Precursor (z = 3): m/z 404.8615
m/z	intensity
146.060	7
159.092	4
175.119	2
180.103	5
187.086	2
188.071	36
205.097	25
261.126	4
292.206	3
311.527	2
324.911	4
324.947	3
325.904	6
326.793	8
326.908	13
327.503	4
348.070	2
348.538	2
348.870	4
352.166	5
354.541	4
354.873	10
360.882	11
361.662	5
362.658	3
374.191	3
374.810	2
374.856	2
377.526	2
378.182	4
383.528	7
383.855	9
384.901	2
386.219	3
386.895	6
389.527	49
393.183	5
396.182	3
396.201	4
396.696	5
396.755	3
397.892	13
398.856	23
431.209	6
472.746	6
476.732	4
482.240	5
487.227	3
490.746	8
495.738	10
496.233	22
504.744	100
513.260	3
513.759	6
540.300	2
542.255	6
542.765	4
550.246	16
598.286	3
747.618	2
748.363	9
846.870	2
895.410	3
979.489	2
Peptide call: IM[Oxidation]KDKDNFW (almost certain)
Modifications: oxidation on M2
Formula: C55H81N13O16S
Precursor error: -1.5 ppm
Share of listed intensity explained: 43%
Backbone bonds with an ion: 5 of 8
Neutral mass: 1211.563 Da
Explained peaks: 205.10 is y1 +W | 352.17 is y2 +F | 476.73 is y7++ | 550.25 is y8++ +M[Oxidation] | 261.13 is b2 +IM[Oxidation] | 374.19 is b6++ | 431.21 is b7++ +N | 504.74 is b8++ +F | 187.09 is y1-H2O | 487.23 is b4-NH3 | 495.74 is b8-H2O++ | 496.23 is b8-NH3++ | 383.53 is parent-CH4SO+++ | 398.86 is parent-H2O+++ | 159.09 is Imm-W

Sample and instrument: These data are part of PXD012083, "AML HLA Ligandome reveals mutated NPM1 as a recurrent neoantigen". Species: Homo sapiens. Sample details: material: peripheral blood mononuclear cells; clinical group: acute myeloid leukemia; extract: HLA-bound peptides (immunoprecipitation). Was there a digestion step? No, the peptides were measured without protease treatment. The experiment used CID for fragmentation.